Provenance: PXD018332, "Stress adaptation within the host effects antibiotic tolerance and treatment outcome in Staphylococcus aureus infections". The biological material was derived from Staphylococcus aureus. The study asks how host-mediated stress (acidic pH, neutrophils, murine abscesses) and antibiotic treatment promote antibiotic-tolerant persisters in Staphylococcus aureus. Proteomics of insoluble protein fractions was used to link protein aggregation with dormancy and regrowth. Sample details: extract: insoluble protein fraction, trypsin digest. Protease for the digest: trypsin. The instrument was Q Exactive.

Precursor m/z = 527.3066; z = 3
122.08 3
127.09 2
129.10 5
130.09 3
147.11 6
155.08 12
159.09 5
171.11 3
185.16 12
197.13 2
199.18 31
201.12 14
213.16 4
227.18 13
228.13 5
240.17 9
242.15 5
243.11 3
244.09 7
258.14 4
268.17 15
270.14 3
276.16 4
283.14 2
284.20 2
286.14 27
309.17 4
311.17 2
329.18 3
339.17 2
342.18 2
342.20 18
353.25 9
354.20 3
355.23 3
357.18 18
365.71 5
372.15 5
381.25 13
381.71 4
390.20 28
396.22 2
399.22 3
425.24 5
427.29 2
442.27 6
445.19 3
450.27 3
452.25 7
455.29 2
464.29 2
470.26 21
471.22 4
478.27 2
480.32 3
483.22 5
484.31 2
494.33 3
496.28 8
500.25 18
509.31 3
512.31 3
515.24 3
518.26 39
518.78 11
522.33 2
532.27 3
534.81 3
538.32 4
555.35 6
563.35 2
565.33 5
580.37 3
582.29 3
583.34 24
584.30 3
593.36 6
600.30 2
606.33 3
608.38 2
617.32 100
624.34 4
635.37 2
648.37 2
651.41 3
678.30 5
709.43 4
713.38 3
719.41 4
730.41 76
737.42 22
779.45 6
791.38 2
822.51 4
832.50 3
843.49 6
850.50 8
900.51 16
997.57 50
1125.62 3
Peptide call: LLDLGAPGIIVQNEK (99%)
PTMs: none | Chemical formula: C71H122N18O22 | Precursor error: -0.1 ppm | Explained intensity: 77% | Bonds covered: 13 of 14 | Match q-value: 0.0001 | Order not fixed by the main ion series: none
Assignments:
147.11,y1
276.16,y2
390.20,y3
518.26,y4
617.32,y5
309.17,y5²⁺
730.41,y6
365.71,y6²⁺
843.49,y7
900.51,y8
997.57,y9
534.81,y10²⁺
1125.62,y11
227.18,b2
342.20,b3
455.29,b4
512.31,b5
583.34,b6
737.42,b8
850.50,b9
129.10,y1-H2O
130.09,y1-NH3
258.14,y2-H2O
500.25,y4-H2O
600.30,y5-NH3
713.38,y6-NH3
565.33,b6-H2O
719.41,b8-H2O
832.50,b9-H2O
199.18,a2
427.29,a4
484.31,a5
555.35,a6
709.43,a8
822.51,a9
127.09,PG-CO internal
155.08,PG internal
171.11,LG internal
185.16,IV-CO internal
213.16,IV internal
228.13,VQ internal
242.15,LGA internal
243.11,QN internal
244.09,NE internal
268.17,PGI internal
283.14,GAPG internal
284.20,GII internal
286.14,DLG internal
342.18,VQN internal
357.18,DLGA internal
372.15,QNE internal
381.25,PGII internal
399.22,LDLG internal
471.22,VQNE internal
480.32,PGIIV internal
608.38,PGIIVQ internal